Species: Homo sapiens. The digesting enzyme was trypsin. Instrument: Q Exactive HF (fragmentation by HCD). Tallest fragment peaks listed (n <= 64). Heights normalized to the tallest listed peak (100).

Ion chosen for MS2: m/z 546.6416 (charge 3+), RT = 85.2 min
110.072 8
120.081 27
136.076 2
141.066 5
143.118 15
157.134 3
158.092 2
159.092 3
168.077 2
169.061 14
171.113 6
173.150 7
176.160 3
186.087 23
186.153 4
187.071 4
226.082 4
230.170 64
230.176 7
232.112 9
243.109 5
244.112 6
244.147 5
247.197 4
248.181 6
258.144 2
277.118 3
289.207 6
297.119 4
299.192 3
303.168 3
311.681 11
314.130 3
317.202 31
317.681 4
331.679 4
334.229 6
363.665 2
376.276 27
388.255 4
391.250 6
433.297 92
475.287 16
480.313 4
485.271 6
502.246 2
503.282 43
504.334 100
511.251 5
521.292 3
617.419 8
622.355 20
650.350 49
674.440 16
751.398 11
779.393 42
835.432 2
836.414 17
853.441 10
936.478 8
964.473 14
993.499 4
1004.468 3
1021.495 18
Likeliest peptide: [TMT6plex]-SWFEGQGLAGK[TMT6plex]
Conf.: 99%
Mods: a TMT 6/10/11-plex tag on the N-terminus and a TMT 6/10/11-plex tag on K11 | Calculated mass: 1636.8979 Da | Intensity explained: 82% | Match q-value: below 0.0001 | Species: Homo sapiens | Measured neutral mass: 1636.903 Da
Fragment assignments:
504.334: y3
433.297: y2
230.170: whole tag
650.350: b3
503.282: b2
779.393: b4
317.202: b1
120.081: imm F
376.276: y1
186.087: int GQ
622.355: a3
1021.495: b7
836.414: b5
674.440: y5
475.287: a2
143.118: int GL-CO
964.473: b6
169.061: int EG-H2O
751.398: a4
617.419: y4
936.478: a6
289.207: a1
171.113: int GL
485.271: b2-H2O
243.109: int GQG
187.071: int EG
993.499: a7
277.118: int FE
159.092: imm W
1004.468: b7-NH3
158.092: int GQ-CO